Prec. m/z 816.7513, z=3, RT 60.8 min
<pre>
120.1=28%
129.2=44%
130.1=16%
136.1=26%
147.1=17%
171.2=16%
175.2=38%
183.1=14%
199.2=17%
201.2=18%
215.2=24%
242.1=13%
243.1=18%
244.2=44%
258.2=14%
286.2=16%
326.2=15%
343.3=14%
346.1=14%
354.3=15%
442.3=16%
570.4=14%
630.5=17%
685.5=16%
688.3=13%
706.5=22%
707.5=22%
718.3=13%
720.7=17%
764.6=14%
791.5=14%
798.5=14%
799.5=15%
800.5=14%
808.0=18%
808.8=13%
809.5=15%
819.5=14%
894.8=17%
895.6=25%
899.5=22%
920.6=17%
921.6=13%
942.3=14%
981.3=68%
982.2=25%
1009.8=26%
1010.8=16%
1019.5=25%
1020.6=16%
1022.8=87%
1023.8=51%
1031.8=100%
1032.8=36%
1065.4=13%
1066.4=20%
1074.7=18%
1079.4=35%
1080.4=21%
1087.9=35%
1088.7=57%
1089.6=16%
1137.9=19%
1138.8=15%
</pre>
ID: KGPAPLNLEVPEH(+57.02)SFDGDTLVVG
Probability correct: 25%
Alternatives: KGPAPLNLEVPEHSFD(+57.02)GDTLVVG (5%); KGPAPLNLEVPEHSFDGD(+57.02)TLVVG (5%)
These differ only in where the modification sits.
Observed mass: 2447.232 Da
Ions assigned under the best match:
120.1	imm F
175.2	y2
354.3	b4
688.3	b19(3+)
706.5	y13-18(2+)
720.7	b13(2+)
791.5	b8
920.6	b9
921.6	b9 13C
981.3	b18(2+)
1019.5	b10
1020.6	b10 13C
1022.8	b19-18(2+)
1031.8	b19(2+)
1087.9	b20(2+)
1137.9	b21(2+)

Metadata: Sample species: Exaiptasia diaphana. Sample details: material: host tissue fraction (symbionts removed). Peptides were produced with trypsin as the protease. Fragmentation by HCD; spectra measured on Orbitrap Fusion Lumos. Fragment tolerance: 0.5 m/z.